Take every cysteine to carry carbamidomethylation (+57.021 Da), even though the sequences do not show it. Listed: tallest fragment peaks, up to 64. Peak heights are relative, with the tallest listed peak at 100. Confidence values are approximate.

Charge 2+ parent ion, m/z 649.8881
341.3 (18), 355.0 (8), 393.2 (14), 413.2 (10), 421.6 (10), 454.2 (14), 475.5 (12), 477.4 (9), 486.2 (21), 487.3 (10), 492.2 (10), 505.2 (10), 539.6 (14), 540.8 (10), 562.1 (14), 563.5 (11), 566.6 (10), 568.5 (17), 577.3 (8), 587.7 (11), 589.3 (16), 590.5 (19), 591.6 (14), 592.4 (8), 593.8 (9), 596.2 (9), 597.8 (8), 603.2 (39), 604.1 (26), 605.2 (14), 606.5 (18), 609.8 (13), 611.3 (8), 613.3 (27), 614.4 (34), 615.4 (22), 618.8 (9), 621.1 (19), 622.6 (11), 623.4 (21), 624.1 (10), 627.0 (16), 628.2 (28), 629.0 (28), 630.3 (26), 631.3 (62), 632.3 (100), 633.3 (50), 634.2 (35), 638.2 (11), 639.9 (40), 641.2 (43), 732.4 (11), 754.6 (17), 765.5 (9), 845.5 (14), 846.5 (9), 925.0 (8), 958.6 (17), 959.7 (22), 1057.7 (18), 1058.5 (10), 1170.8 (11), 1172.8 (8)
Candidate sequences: not identified

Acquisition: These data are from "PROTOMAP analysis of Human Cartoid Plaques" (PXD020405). The sample analysed here came from Homo sapiens. Conditions of this sample: material: carotid atherosclerotic plaque tissue; clinical group: carotid atherosclerosis; method: SDS-PAGE in-gel tryptic digest, label-free LC-MS/MS; fraction: gel band 14. Enzyme: trypsin. The technique used to fragment the peptides was CID. The fragment scans are low resolution (about ±0.5 m/z).